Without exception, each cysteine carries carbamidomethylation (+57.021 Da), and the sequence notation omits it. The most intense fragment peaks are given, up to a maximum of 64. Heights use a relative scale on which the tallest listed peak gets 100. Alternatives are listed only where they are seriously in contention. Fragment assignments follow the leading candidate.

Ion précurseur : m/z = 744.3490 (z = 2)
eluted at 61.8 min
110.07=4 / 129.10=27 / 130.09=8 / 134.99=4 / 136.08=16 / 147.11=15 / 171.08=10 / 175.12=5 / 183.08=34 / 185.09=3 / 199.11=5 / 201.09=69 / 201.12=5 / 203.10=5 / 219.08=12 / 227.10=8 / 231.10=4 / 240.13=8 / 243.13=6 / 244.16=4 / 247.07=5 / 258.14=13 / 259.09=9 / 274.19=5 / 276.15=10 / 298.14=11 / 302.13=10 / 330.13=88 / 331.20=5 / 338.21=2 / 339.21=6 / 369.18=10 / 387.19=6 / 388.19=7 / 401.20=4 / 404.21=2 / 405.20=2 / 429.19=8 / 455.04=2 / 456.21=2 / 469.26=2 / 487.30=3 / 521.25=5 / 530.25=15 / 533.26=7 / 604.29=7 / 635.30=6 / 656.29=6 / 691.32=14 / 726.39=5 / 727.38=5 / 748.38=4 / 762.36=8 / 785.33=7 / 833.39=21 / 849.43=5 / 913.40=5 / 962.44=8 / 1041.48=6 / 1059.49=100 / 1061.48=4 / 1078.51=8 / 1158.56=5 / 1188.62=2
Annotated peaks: 147.11 -> y1 +K; 404.21 -> y3 +EQ; 533.26 -> y4 +E; 604.29 -> y5 +A; 691.32 -> y6 +S; 762.36 -> y7 +A; 833.39 -> y8 +A; 962.44 -> y9 +E; 1059.49 -> y10 +P; 530.25 -> y10^2; 1158.56 -> y11 +V; 201.09 -> b2 +[+42.0106]-SA; 330.13 -> b3 +E; 429.19 -> b4 +V; 129.10 -> y1-18; 130.09 -> y1-17; 258.14 -> y2-17; 387.19 -> y3-17; 1041.48 -> y10-18; 635.30 -> y12-18^2; 183.08 -> b2-18; 302.13 -> a3; 401.20 -> a4; 199.11 -> PE-28 internal; 227.10 -> PE internal; 231.10 -> EE-28 internal; 259.09 -> EE internal; 298.14 -> PEA internal; 369.18 -> PEAA internal
Suggested sequence: [+42.0106]-SAEVPEAASAEEQK
Match probability: 98%
Alternative assignments: nothing close
Mods: acetylation on the N-terminus
Molecular formula: C61H98N16O27
Calculated monoisotopic mass: 1486.6787 Da
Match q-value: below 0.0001
Measured neutral mass: 1486.683 Da

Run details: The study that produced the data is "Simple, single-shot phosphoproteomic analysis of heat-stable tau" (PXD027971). Organisms in this study: Macaca mulatta and Rattus norvegicus. Conditions of this sample: material: dorsolateral prefrontal cortex; time: 15.5 years of age; age group: young; extract: heat-stable fraction, total lysate (unenriched). The digesting enzyme was trypsin. Measurements were performed with Q Exactive as the instrument.